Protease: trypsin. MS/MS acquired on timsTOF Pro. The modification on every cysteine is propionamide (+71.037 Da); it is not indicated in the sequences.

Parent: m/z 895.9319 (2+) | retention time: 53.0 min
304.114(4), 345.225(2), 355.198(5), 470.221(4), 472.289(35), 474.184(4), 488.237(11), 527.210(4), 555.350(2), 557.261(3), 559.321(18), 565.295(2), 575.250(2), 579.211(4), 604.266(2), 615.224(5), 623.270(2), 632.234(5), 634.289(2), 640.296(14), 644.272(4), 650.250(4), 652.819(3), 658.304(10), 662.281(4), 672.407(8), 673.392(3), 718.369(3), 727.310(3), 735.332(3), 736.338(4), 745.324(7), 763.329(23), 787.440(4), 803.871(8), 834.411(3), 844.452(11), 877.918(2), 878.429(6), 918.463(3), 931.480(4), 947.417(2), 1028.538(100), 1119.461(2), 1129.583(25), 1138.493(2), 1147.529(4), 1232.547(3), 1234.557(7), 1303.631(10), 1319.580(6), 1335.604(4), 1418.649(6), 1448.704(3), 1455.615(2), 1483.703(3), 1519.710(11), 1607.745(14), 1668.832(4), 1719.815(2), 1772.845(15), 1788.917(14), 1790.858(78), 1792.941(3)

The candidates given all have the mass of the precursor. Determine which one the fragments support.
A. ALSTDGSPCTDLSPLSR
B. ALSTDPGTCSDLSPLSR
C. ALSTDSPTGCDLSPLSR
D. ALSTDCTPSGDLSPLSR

Answer: D

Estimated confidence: confident
Fragment ions: 304.114 STD internal, 355.198 b4-H2O, 470.221 b5-H2O, 472.289 y4, 488.237 b5, 557.261 PSGDLS internal, 559.321 y5, 565.295 y11++, 634.289 a6, 644.272 b6-H2O, 662.281 b6, 672.407 y6, 735.332 a7, 745.324 b7-H2O, 763.329 b7, 787.440 y7, 803.871 y15++, 844.452 y8, 931.480 y9, 947.417 b9, 1028.538 y10, 1119.461 b11, 1129.583 y11, 1232.547 b12, 1303.631 y12, 1319.580 b13, 1418.649 y13, 1519.710 y14, 1719.815 y16, 1790.858 precursor